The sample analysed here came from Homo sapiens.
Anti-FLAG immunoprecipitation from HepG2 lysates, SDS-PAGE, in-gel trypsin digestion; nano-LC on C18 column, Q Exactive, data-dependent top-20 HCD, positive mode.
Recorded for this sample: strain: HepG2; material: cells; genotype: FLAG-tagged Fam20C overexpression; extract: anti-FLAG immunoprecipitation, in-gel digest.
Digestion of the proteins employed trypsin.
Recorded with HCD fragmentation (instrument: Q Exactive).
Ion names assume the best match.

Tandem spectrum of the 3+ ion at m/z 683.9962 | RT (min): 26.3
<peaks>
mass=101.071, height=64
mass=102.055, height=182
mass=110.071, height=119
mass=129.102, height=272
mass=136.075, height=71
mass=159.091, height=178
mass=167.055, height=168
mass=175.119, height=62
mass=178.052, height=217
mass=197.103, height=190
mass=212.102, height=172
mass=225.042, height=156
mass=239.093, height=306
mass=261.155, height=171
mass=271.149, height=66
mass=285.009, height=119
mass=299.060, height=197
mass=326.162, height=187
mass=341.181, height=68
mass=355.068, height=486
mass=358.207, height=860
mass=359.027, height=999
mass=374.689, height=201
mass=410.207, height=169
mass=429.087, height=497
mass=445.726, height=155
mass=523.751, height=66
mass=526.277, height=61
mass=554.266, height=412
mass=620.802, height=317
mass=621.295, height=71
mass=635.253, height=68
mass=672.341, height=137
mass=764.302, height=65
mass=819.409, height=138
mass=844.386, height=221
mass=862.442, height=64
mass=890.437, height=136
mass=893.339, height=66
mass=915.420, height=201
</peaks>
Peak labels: 358.207 [y3+], 554.266 [b5+], 129.102 [y1-H2O+], 844.386 [y8+], 915.420 [y9+], 374.689 [b7++], 326.162 [b6++], 102.055 [Imm-E], 159.091 [Imm-W], 212.102 [internal PN], 261.155 [y2+], 410.207 [b8++], 445.726 [b9++], 819.409 [b8+], 672.341 [y6+], 890.437 [b9+], 341.181 [y3-NH3+], 271.149 [b2+], 523.751 [b11-H2O++], 526.277 [y4-H2O+]
Assignment: (+57.02)-GRPGEPPAASSAAGDAGWPNK
Estimated probability: 0.65
Other contenders: GRPGE(+57.02)PPAASSAAGDAGWPNK (prob. 0.05)
Positional isomers that this scan does not fully resolve.